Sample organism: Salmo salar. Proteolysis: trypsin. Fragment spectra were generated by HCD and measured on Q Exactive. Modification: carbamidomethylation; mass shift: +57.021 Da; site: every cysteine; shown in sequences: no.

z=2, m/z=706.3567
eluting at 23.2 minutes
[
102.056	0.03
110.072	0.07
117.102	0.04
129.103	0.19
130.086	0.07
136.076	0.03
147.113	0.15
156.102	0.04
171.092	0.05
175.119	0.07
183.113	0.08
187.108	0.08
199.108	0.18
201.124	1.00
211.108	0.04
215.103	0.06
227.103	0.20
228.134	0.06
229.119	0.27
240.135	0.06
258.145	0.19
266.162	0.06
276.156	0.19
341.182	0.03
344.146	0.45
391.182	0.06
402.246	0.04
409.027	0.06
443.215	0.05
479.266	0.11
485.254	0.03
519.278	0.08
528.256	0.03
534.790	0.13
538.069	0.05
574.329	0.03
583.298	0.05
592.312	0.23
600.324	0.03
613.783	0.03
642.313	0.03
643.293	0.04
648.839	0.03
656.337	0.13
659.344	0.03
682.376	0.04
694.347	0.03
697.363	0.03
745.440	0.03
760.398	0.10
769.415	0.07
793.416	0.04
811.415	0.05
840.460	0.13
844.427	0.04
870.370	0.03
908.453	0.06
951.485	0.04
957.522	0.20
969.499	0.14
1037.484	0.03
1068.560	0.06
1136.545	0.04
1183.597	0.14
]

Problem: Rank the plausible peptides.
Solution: DIDVEALHKDEK
Confidence: firm

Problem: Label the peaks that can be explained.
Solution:
a2	201.12
b3	344.15
b2	229.12
y2	276.16
y1-H2O	129.10
y2-H2O	258.15
y1	147.11
y8	969.50
y10	1183.60
y9++	534.79
y7	840.46
y5	656.34
y4	519.28
int. DV-CO	187.11
y6	769.42
H immonium	110.07
y1-NH3	130.09
int. DV	215.10
int. HK	266.16
y3	391.18
b4	443.22
y10-H2O++	583.30
b2-H2O	211.11
y8-H2O	951.49
b6	643.29
y8++	485.25
y11++	648.84
E immonium	102.06

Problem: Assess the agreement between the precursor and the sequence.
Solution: With a calculated m/z of 706.3568, the error comes to -0.2 ppm.

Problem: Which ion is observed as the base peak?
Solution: Identity of m/z 201.124: a2 - the first 2 residues (DI), charge 1+, minus CO.